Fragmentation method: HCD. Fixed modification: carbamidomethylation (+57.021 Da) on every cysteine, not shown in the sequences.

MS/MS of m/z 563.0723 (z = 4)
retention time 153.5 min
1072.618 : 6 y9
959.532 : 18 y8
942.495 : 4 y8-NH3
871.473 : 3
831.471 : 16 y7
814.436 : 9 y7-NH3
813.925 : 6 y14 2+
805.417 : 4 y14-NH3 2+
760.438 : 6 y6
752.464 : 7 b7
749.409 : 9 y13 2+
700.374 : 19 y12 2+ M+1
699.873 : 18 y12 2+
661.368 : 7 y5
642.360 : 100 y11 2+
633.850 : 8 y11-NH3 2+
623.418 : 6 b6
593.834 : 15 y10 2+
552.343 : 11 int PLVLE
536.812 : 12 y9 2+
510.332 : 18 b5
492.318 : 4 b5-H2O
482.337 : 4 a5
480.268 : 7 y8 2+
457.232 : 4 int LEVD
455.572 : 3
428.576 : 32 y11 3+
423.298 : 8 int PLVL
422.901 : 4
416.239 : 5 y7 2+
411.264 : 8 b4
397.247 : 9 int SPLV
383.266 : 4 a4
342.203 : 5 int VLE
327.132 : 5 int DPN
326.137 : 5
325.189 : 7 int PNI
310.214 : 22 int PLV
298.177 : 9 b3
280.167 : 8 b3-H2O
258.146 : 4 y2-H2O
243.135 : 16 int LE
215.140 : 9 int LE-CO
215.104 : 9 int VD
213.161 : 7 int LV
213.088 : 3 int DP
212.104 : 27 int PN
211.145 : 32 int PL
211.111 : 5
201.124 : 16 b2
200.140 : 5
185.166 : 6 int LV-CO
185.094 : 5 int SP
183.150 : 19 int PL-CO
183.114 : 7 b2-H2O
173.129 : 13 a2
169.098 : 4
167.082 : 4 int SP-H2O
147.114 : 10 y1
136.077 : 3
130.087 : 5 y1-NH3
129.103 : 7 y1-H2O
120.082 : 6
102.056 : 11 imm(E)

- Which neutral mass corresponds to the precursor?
  2248.260 Da, the result of (m/z minus 1.00728) times 4.

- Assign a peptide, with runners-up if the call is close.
  LSPLVLEVDPNIQAVRTQEK
Estimated confidence: almost certain, 99%

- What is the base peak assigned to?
  m/z 642.360 = y11 2+; the last 11 residues (PNIQAVRTQEK), charge 2+.

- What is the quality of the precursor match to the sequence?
  Computed m/z 563.0680, giving +7.7 ppm error.